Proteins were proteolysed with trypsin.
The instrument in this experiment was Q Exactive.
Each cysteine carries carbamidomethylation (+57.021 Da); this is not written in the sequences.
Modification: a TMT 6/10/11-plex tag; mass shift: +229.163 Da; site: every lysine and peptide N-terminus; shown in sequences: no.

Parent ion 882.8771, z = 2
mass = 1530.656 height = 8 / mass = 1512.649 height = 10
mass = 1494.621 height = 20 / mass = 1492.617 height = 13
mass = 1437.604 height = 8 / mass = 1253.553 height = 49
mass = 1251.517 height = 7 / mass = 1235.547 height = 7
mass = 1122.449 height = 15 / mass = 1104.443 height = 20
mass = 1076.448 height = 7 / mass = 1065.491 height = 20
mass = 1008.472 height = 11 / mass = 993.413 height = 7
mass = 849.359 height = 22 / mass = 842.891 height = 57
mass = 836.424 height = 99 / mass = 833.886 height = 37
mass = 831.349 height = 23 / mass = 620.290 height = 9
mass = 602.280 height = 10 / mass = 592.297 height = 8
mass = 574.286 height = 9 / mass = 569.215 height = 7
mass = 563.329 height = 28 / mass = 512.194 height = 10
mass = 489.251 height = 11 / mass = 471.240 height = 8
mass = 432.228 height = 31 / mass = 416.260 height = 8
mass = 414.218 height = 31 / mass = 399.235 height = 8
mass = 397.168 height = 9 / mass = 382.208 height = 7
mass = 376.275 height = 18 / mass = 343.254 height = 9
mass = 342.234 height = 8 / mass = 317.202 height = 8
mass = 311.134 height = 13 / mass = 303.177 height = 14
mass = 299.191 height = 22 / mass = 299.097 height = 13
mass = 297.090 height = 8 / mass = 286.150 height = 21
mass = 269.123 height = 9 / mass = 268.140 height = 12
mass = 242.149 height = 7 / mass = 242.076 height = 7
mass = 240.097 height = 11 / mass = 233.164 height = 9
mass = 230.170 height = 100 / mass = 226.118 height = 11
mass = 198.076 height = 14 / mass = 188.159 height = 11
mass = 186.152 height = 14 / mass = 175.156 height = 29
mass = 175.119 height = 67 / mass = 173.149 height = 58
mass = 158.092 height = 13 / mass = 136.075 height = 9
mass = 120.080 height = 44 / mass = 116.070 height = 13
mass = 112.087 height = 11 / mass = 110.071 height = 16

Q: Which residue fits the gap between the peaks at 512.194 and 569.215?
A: Gap 57.021: glycine (G), residue mass 57.021.

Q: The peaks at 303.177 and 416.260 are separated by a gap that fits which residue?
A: The match is leucine or isoleucine (L/I): gap 113.083, residue mass 113.084.

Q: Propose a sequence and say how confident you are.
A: S[+79.9663]DGMGGDGSEFLQR
Confidence: near certain, 99%

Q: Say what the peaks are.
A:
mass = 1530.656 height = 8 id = ? / mass = 1512.649 height = 10 id = ?
mass = 1494.621 height = 20 id = ? / mass = 1492.617 height = 13 id = ?
mass = 1437.604 height = 8 id = ? / mass = 1253.553 height = 49 id = y12
mass = 1251.517 height = 7 id = b11-H3PO4 / mass = 1235.547 height = 7 id = y12-H2O
mass = 1122.449 height = 15 id = ? / mass = 1104.443 height = 20 id = b10-H3PO4
mass = 1076.448 height = 7 id = ? / mass = 1065.491 height = 20 id = y10
mass = 1008.472 height = 11 id = y9 / mass = 993.413 height = 7 id = ?
mass = 849.359 height = 22 id = ? / mass = 842.891 height = 57 id = ?
mass = 836.424 height = 99 id = y7 / mass = 833.886 height = 37 id = parent-H3PO4²⁺
mass = 831.349 height = 23 id = b7-H3PO4 / mass = 620.290 height = 9 id = ?
mass = 602.280 height = 10 id = b4-H3PO4 / mass = 592.297 height = 8 id = ?
mass = 574.286 height = 9 id = ? / mass = 569.215 height = 7 id = b3
mass = 563.329 height = 28 id = y4 / mass = 512.194 height = 10 id = b2
mass = 489.251 height = 11 id = ? / mass = 471.240 height = 8 id = b3-H3PO4
mass = 432.228 height = 31 id = ? / mass = 416.260 height = 8 id = y3
mass = 414.218 height = 31 id = b2-H3PO4 / mass = 399.235 height = 8 id = y3-NH3
mass = 397.168 height = 9 id = b1 / mass = 382.208 height = 7 id = ?
mass = 376.275 height = 18 id = ? / mass = 343.254 height = 9 id = ?
mass = 342.234 height = 8 id = ? / mass = 317.202 height = 8 id = ?
mass = 311.134 height = 13 id = ? / mass = 303.177 height = 14 id = y2
mass = 299.191 height = 22 id = ? / mass = 299.097 height = 13 id = ?
mass = 297.090 height = 8 id = ? / mass = 286.150 height = 21 id = y2-NH3
mass = 269.123 height = 9 id = ? / mass = 268.140 height = 12 id = ?
mass = 242.149 height = 7 id = int(LQ) / mass = 242.076 height = 7 id = ?
mass = 240.097 height = 11 id = ? / mass = 233.164 height = 9 id = ?
mass = 230.170 height = 100 id = cleaved tag / mass = 226.118 height = 11 id = ?
mass = 198.076 height = 14 id = ? / mass = 188.159 height = 11 id = ?
mass = 186.152 height = 14 id = ? / mass = 175.156 height = 29 id = ?
mass = 175.119 height = 67 id = y1 / mass = 173.149 height = 58 id = ?
mass = 158.092 height = 13 id = y1-NH3 / mass = 136.075 height = 9 id = ?
mass = 120.080 height = 44 id = immonium F / mass = 116.070 height = 13 id = ?
mass = 112.087 height = 11 id = immonium R-NH3 / mass = 110.071 height = 16 id = ?